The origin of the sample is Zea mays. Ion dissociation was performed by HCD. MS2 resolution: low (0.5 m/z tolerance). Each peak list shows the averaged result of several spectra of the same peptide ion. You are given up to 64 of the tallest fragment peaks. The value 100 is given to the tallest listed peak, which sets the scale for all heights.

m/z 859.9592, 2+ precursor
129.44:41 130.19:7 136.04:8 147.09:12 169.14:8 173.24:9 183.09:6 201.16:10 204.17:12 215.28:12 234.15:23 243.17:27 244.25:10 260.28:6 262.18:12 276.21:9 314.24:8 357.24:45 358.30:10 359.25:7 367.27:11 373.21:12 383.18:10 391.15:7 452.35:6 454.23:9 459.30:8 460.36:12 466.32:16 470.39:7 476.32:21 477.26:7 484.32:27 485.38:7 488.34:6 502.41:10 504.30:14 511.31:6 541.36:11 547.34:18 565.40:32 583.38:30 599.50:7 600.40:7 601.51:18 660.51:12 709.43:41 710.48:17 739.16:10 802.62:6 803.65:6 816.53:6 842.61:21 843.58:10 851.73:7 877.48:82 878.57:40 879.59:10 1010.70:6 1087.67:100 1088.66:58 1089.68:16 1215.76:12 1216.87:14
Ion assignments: 147.09 [y1 +K], 204.17 [y2 +G], 367.27 [y3 +Y], 454.23 [y4 +S], 541.36 [y5 +S], 709.43 [y7 +PA], 877.48 [y9 +PA], 1087.67 [y11 +PI], 1215.76 [y12 +K], 739.16 [y14 2+ +NF], 243.17 [b2 +IE], 357.24 [b3 +N], 504.30 [b4 +F], 842.61 [b7 +KPI], 470.39 [b8 2+ +P], 1010.70 [b9 +A], 599.50 [y12-H2O 2+], 215.28 [a2], 476.32 [a4], 136.04 [Imm-Y], 358.30 [b3 13C], 710.48 [y7 13C], 843.58 [b7 13C], 878.57 [y9 13C], 1088.66 [y11 13C]
Best hit: IENFKPIPAPASSYGK 99%
Elemental formula: C80H123N19O23 | Explained intensity: 56% | Order taken from the database: I1-E2, P6-I7, P10-A11